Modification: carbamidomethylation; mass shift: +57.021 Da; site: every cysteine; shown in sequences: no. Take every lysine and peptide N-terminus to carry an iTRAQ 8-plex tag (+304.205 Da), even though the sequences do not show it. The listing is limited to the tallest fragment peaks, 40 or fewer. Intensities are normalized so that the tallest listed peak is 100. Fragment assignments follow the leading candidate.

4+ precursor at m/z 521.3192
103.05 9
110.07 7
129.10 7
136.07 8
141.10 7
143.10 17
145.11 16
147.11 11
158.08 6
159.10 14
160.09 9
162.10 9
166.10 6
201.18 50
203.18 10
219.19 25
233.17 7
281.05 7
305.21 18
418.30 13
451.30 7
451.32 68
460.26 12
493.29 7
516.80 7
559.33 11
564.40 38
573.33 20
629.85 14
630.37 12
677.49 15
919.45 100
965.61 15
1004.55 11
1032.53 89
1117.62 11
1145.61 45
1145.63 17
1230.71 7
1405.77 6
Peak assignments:
y1+ +K	451.32
y2+ +L	564.40
y3+ +I	677.49
b5+	919.45
b6+ +L	1032.53
b7+ +L	1145.63
b8++ +L	629.85
b9+ +F	1405.77
a6+	1004.55
a7+	1117.62
cleaved tag	305.21
Proposed sequence: RDNNDLLLFILK
Confidence in the match: firm, 99%
Next best: n/a
Molecular formula: C81[13C]14H160N24[15N]2O25 | Precursor mass error: +0.9 ppm | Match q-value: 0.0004 | Taxon: Mus musculus | Precursor neutral mass: 2081.248 Da

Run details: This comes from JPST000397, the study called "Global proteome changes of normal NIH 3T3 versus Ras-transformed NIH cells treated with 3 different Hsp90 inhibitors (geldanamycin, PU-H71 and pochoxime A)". Source organism: Mus musculus. Digestion of the proteins employed trypsin. MS instrument: TripleTOF 5600.